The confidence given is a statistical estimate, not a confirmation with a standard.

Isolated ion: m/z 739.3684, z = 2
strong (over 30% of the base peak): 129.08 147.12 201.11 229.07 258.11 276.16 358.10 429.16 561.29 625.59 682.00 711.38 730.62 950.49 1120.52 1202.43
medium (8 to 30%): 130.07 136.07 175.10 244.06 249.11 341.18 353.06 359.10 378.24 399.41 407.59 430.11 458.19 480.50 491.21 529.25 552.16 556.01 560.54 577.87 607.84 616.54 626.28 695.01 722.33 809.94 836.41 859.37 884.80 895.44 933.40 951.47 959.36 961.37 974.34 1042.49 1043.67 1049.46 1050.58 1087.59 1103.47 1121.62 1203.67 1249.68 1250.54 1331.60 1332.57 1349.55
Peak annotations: 147.12 is y1 | 276.16 is y2 | 552.16 is y4 | 836.41 is y6 | 950.49 is y7 | 1049.46 is y8 | 1120.52 is y9 | 561.29 is y9++ | 1249.68 is y10 | 625.59 is y10++ | 682.00 is y11++ | 229.07 is b2 | 358.10 is b3 | 429.16 is b4 | 1202.43 is b10 | 1331.60 is b11 | 129.08 is y1-H2O | 258.11 is y2-H2O | 933.40 is y7-NH3 | 1103.47 is y9-NH3 | 201.11 is a2 | 730.62 is precursor-H2O++ | 359.10 is b3 isotope | 430.11 is b4 isotope | 951.47 is y7 isotope | 1050.58 is y8 isotope | 1121.62 is y9 isotope | 1250.54 is y10 isotope
Matches:
- DLEAVNQRFEEK - near certain
PTMs: none
Elemental formula: C63H100N18O23
Explained intensity: 63%
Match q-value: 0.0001
Neutral mass: 1476.722 Da
Order not fixed by the main ion series: Q7-R8, F9-E10

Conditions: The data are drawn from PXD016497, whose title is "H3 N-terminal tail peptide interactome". Derived from Xenopus laevis. Recorded for this sample: material: egg extract; extract: biotinylated H3.3 N-terminal tail peptide pull-down, streptavidin beads. The peptides result from digestion with trypsin. For these measurements the instrument was Orbitrap Fusion and fragmentation was done by HCD. Fragment m/z values are accurate only to about 0.5.